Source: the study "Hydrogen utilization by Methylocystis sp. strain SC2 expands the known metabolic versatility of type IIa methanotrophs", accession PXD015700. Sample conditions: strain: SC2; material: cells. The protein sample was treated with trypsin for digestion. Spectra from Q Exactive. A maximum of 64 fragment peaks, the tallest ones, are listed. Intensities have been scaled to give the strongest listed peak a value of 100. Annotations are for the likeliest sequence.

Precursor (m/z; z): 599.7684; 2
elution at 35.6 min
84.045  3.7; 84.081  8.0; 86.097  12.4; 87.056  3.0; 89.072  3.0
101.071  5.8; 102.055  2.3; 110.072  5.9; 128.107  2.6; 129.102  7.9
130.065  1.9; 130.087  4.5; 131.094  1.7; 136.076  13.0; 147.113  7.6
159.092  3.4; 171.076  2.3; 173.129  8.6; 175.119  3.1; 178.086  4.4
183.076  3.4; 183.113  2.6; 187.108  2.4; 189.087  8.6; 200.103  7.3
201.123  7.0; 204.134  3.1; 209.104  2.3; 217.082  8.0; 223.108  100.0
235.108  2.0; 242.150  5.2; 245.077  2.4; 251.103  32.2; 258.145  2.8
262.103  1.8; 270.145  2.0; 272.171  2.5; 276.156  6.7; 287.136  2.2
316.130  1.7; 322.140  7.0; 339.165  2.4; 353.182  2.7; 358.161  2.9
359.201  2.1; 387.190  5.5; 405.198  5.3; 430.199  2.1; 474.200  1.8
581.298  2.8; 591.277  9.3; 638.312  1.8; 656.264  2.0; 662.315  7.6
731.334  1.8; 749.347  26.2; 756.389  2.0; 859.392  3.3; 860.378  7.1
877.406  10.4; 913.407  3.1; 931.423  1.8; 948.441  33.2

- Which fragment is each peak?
  147.113 [y1+], 276.156 [y2+], 405.198 [y3+], 591.277 [y4+], 662.315 [y5+], 749.347 [y6+], 877.406 [y7+], 948.441 [y8+], 251.103 [b2+], 322.140 [b3+], 129.102 [y1-H2O+], 130.087 [y1-NH3+], 258.145 [y2-H2O+], 387.190 [y3-H2O+], 731.334 [y6-H2O+], 859.392 [y7-H2O+], 860.378 [y7-NH3+], 430.199 [y7-H2O++], 931.423 [y8-NH3+], 223.108 [a2+], 200.103 [internal-AQ], 235.108 [internal-YA], 287.136 [internal-AQS], 316.130 [internal-WE], 474.200 [internal-SAWE], 84.045 [imm. E-H2O], 84.081 [imm. K-NH3], 101.071 [imm. Q], 102.055 [imm. E], 136.076 [imm. Y], 159.092 [imm. W]

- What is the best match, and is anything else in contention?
  SYAQSAWEEK [90%]

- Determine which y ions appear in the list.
  y1, y2, y3, y4, y5, y6, y7 and y8.

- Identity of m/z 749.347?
  m/z 749.347 = y6+; the last 6 residues (SAWEEK), charge 1+.

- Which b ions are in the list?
  b2 and b3.

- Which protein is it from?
  Glycosyl-4,4'-diaponeurosporenoate acyltransferase (EHO51_10960, A0A3G8M7E4, Methylocystis rosea), residues 174 to 183.